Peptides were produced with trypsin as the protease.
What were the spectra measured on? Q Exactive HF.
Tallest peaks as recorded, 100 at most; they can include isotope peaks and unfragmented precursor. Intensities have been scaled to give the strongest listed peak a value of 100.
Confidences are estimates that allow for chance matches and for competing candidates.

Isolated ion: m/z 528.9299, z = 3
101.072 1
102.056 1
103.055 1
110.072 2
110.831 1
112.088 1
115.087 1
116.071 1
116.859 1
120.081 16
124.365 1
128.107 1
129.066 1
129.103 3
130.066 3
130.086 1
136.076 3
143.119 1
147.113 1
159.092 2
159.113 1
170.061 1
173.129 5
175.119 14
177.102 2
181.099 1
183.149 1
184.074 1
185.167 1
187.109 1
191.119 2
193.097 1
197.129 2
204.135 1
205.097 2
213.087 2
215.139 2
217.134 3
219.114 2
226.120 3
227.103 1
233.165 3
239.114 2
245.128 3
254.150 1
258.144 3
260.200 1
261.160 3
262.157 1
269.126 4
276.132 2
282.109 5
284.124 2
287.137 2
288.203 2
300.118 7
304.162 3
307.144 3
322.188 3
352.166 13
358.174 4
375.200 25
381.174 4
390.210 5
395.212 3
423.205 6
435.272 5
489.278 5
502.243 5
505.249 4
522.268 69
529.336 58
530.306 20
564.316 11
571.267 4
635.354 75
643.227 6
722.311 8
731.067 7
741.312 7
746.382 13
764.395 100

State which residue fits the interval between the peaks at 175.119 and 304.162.
A residue mass of 129.043, that of glutamate (E), matches the observed gap of 129.043.

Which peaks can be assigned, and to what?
{"175.119": "y1", "304.162": "y2", "375.200": "y3", "522.268": "y4", "635.354": "y5", "764.395": "y6", "205.097": "b2", "352.166": "b3", "423.205": "b4", "722.311": "b7", "287.137": "y2-NH3", "358.174": "y3-NH3", "746.382": "y6-H2O", "502.243": "b5-H2O", "177.102": "a2", "159.113": "internal-SV-CO", "187.109": "internal-SV", "191.119": "internal-FA-CO", "213.087": "internal-PD", "219.114": "internal-FA", "233.165": "internal-LF-CO", "261.160": "internal-LF", "282.109": "internal-PDS-H2O", "284.124": "internal-APD", "300.118": "internal-PDS", "102.056": "Imm-E", "112.088": "Imm-R-NH3", "120.081": "Imm-F"}

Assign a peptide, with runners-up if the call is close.
FGFAPDSVELFAER (99%)

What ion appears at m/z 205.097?
m/z 205.097: b2, the first 2 residues (FG), charge 1+.

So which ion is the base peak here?
Assignment for m/z 764.395: y6, i.e. the last 6 residues (ELFAER), charge 1+.

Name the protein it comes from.
40S ribosomal protein S3 (TGVEG_232300, A0A125YYN8, Toxoplasma gondii), residues 99 to 112; it is shared, with other genes numbering 1.

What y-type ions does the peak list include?
y1, y2, y3, y4, y5 and y6.